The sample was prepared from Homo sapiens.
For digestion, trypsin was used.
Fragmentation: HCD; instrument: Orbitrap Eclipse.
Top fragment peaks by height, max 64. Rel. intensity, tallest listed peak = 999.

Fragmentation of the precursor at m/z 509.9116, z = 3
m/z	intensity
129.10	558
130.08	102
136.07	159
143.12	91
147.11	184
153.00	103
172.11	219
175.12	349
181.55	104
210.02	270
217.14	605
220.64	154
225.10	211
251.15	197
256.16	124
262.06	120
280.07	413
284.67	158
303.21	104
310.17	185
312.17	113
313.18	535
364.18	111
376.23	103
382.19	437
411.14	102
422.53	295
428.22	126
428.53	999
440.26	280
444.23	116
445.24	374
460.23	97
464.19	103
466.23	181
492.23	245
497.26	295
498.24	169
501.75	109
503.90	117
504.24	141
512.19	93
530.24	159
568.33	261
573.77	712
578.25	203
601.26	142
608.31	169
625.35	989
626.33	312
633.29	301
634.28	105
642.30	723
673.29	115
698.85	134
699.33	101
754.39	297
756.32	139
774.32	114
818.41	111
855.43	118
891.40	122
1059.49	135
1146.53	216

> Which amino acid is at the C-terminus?
Lysine (K)

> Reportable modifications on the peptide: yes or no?
Negative.

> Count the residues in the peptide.
The peptide has 14 residues.

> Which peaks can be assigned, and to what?
129.10 (y1-18), 130.08 (y1-17), 147.11 (y1), 217.14 (a2), 220.64 (y3^2), 256.16 (y4^2), 303.21 (y2), 364.18 (b3-18), 382.19 (b3), 428.53 (y12^3), 466.23 (y13^3), 503.90 (prec-18^3), 573.77 (y11^2), 633.29 (y12-18^2), 642.30 (y12^2), 698.85 (y13^2), 1146.53 (y11)

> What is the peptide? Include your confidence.
MLHACTSEGSAHRK (very strong, 98%)